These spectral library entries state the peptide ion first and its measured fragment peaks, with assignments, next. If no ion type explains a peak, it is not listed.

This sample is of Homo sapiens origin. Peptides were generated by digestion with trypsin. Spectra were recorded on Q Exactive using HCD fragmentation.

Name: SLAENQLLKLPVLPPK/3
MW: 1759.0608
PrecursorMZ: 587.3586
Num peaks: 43
129.1023 10 y1-H2O+
130.0862 2 y1-NH3+
147.1127 5 y1+
157.1334 2 internal LA-CO
169.1334 2 internal PV-CO
173.0926 2 internal AE-CO
173.1283 100 a2+
185.1283 1 internal LA
195.1126 2 internal PP
197.1279 3 internal PV
201.0874 3 internal AE
201.1231 23 b2+
211.1441 1 internal LP
214.1547 7 internal QL-CO
226.1546 3 y2-H2O+
242.1495 10 internal QL
243.1090 5 internal NQ
244.1653 14 y2+
272.1595 3 b3+
310.2120 3 internal LPV
315.1287 2 internal AEN
323.2071 3 y3-H2O+
325.7144 2 y6++
341.2177 67 y3+
354.1402 2 internal ENQ-H2O
355.2331 5 internal QLL
356.1929 2 internal NQL
372.1512 2 internal ENQ
423.2948 1 internal LPVL
443.1875 4 internal AENQ
454.3013 6 y4+
469.2741 1 internal NQLL
485.2382 1 internal ENQL
650.4226 11 y6+
680.4390 5 y12++
739.3617 2 b7-NH3+
744.9614 4 y13++
763.5078 6 y7+
771.9724 1 y14-NH3++
780.4785 24 y14++
891.6013 8 y8+
1004.6853 9 y9+
1117.7690 4 y10+
Conf.: near certain

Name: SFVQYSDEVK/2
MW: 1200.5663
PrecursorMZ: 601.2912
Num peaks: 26
84.0451 17 imm(E-H2O)
84.0815 32 imm(K-NH3)
101.0715 16 imm(Q)
102.0554 9 imm(E)
120.0811 51 imm(F)
129.1025 43 y1-H2O+
130.0866 13 y1-NH3+
136.0759 19 imm(Y)
147.1129 24 y1+
207.1129 100 a2+
235.1076 65 b2+
246.1813 14 y2+
332.1080 7 internal SDE
334.1753 9 b3+
357.2135 4 y3-H2O+
375.2205 4 y3+
425.6994 6 y7-H2O++
484.2345 4 y8++
490.2481 6 y4+
495.1724 6 internal YSDE
577.2852 18 y5+
740.3458 46 y6+
850.3937 10 y7-H2O+
851.3799 28 y7-NH3+
868.4059 23 y7+
967.4746 28 y8+
Conf.: near certain

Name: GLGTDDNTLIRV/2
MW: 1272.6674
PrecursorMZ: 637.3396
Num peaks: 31
118.0863 4 y1+
131.0816 11 internal GT-CO
141.0658 6 internal GT-H2O
143.1179 100 a2+
159.0765 12 internal GT
171.1127 41 b2+
187.1441 58 internal TL-CO
197.1287 5 internal TL-H2O
199.1800 3 internal LI-CO
215.1389 53 internal TL
217.0811 3 internal TD
227.1747 3 internal LI
228.1337 11 b3+
257.1616 3 y2-NH3+
274.1873 37 y2+
311.1703 3 b4-H2O+
329.1814 5 b4+
387.2707 19 y3+
426.1953 4 b5-H2O+
500.3554 17 y4+
543.2835 12 y10-H2O++
601.4032 18 y5+
628.3362 5 precursor-H2O++
715.4456 26 y6+
830.4739 28 y7+
927.4930 3 y8-H2O+
928.4780 4 y8-NH3+
945.5029 47 y8+
1046.5475 12 y9+
1085.5555 10 y10-H2O+
1103.5690 53 y10+
Conf.: near certain

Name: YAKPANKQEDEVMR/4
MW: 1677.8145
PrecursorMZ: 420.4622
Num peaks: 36
136.0758 100 imm(Y)
141.1021 5 internal PA-CO
158.0923 4 y1-NH3+
169.0972 5 internal PA
175.1190 23 y1+
200.1395 10 internal AK
203.1192 2 y3++
207.1128 10 a2+
226.1549 2 internal KP
235.1060 4 b2+
243.1445 3 internal NK
245.0765 2 internal ED
283.1404 6 internal PAN
289.1324 6 y2-NH3+
306.1595 41 y2+
405.2276 23 y3+
411.2355 7 internal KPAN
439.5462 5 y11+++
482.2430 2 y12+++
516.2610 11 y4-H2O+
517.7498 3 y8++
534.2717 14 y4+
539.2950 3 internal PANKQ
573.2773 3 b10++
574.7670 4 y9++
610.2858 4 y10++
649.2928 6 y5+
649.8120 6 y11-H2O++
650.3058 12 y11-NH3++
658.8171 30 y11++
668.3392 3 internal PANKQE
760.3212 2 y6-H2O+
778.3414 9 y6+
888.3871 3 y7-H2O+
889.3824 4 y7-NH3+
906.3984 12 y7+
Conf.: near certain

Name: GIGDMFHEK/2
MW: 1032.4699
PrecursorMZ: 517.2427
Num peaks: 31
84.0449 2 imm(E-H2O)
84.0813 6 imm(K-NH3)
86.0969 40 imm(L/I)
102.0554 3 imm(E)
104.0532 5 imm(M)
110.0715 12 imm(H)
120.0808 6 imm(F)
129.1022 11 y1-H2O+
130.0863 3 y1-NH3+
143.1178 100 a2+
147.1126 4 y1+
171.1127 17 b2+
228.1338 5 b3+
239.1134 1 internal HE-CO
249.0981 1 internal HE-H2O
258.1442 4 y2-H2O+
267.1084 6 internal HE
276.1547 3 y2+
304.0942 2 internal GDM
346.1640 2 y5++
395.2026 2 y3-H2O+
396.1857 1 y3-NH3+
403.6774 1 y6++
413.2135 14 y3+
416.1725 2 internal MFH
432.1879 4 y7++
545.2188 2 internal MFHE
691.3211 11 y5+
806.3474 4 y6+
845.3594 3 y7-H2O+
863.3702 38 y7+
Conf.: near certain